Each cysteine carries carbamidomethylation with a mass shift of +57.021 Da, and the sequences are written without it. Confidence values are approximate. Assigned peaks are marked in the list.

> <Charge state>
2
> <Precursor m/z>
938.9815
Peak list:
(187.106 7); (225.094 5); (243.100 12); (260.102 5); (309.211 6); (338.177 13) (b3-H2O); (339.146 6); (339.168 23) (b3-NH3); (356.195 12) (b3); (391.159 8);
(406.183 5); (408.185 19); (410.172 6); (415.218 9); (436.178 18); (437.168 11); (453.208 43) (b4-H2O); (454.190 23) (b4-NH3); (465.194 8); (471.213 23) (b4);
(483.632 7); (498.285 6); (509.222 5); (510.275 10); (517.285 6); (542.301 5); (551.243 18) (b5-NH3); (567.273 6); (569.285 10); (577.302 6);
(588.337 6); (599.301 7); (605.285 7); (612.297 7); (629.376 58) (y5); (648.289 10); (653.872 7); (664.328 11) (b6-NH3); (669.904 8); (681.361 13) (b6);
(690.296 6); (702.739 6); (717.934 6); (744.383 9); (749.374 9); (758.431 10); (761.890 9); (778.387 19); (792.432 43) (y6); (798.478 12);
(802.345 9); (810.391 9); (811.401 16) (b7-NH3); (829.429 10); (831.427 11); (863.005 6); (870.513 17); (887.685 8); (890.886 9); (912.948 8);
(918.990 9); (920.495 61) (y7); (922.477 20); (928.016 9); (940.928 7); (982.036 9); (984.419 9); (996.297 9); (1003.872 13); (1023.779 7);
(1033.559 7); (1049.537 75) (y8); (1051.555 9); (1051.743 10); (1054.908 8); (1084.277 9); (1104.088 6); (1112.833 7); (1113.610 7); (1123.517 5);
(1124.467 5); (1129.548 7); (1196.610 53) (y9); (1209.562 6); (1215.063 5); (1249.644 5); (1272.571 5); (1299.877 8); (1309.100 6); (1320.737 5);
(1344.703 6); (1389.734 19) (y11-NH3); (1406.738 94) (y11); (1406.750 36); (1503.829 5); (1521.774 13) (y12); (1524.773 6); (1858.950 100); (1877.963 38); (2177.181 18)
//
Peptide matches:
#1 QNLDPLFEQYINNLR, high
Formula: C84H129N23O26
Monoisotopic mass: 1875.9479 Da
Bonds covered: 7 of 14
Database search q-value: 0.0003

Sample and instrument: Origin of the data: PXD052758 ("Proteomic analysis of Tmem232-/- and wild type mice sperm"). Derived from Mus musculus. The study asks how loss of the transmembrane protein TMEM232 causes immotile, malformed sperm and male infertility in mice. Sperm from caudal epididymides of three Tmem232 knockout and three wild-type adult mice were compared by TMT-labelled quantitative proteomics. Sample conditions: material: sperm from caudal epididymis; time: 8 weeks old; multiplexed genotypes: Tmem232 knockout and wild type. The peptides come from proteins digested with trypsin. The mass spectrometer was timsTOF Pro. Fragments with a clear isotope pattern were recalculated as singly charged ions.